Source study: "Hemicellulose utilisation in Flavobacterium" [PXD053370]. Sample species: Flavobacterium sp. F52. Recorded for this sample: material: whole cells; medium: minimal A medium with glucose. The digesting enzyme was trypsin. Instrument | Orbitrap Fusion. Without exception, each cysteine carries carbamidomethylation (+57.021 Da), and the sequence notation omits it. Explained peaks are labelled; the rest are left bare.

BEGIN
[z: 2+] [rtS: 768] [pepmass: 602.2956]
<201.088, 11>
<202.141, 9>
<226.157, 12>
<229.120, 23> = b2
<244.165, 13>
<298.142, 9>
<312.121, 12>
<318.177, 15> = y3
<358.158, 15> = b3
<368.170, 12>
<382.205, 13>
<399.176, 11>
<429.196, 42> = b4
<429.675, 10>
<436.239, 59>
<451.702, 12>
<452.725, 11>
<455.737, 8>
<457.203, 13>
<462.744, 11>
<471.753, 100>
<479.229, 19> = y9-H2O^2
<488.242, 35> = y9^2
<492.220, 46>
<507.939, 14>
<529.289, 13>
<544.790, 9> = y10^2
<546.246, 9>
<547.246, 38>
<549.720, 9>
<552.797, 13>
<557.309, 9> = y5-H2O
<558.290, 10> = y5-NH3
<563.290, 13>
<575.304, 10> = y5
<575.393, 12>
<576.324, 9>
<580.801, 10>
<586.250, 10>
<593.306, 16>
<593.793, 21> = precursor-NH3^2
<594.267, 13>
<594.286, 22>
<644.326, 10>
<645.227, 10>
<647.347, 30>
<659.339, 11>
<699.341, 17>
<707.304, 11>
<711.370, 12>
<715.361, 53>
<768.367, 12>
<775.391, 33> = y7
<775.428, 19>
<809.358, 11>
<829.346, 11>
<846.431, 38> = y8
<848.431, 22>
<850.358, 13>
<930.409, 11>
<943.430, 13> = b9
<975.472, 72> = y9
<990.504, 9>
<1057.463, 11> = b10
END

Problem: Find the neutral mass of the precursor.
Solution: In daltons, 1202.577, from (m/z − 1.00728) × 2.

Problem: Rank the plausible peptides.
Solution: DIEAEAEKGNK (confident, 99%)

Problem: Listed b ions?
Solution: b2, b3, b4, b9 and b10.

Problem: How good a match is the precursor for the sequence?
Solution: That is an error of -1.0 ppm, since the calculated m/z is 602.2962.